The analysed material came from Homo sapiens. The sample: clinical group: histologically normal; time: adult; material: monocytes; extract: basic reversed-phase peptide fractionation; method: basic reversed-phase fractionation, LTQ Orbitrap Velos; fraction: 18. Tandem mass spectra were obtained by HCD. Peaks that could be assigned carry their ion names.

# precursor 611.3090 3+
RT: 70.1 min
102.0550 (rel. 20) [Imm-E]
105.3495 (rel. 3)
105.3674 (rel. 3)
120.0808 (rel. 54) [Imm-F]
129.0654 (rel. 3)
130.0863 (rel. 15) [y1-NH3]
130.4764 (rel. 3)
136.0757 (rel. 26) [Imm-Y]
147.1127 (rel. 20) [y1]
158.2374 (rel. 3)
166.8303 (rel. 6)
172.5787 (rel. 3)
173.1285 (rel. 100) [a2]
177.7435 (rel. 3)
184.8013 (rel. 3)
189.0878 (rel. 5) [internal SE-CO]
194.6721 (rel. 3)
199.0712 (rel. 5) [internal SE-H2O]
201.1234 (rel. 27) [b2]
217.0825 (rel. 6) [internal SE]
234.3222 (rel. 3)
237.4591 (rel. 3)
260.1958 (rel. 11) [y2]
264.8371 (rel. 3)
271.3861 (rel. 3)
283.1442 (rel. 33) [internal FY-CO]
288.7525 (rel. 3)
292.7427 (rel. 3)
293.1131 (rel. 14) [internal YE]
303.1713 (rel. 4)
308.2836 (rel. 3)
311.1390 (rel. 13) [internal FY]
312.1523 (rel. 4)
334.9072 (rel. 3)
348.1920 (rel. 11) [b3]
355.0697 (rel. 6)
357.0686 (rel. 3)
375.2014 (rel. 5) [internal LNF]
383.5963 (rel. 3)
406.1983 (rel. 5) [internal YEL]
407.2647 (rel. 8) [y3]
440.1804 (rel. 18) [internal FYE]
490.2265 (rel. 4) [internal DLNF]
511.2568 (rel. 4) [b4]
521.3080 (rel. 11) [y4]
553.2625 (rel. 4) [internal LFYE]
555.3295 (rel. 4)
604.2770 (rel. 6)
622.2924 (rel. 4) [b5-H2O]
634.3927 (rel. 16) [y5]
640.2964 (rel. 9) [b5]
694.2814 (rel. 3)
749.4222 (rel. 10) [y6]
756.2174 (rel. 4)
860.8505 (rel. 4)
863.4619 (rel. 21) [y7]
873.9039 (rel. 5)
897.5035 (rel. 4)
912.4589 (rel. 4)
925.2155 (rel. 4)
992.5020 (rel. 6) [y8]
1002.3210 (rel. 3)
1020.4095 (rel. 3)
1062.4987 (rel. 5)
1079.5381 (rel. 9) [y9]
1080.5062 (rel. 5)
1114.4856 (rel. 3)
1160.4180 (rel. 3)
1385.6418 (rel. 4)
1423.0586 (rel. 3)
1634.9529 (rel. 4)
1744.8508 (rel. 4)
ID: SLFYELSENDLNFIK
Estimated confidence: 0.99
Theoretical neutral mass: 1830.9040 Da | Explained intensity: 76% | Bonds covered: 13 of 14 | Protein: Elongation factor 2 (EEF2, P13639) | Residues: 76-90 | Organism: Homo sapiens | Order not fixed by the main ion series: S1-L2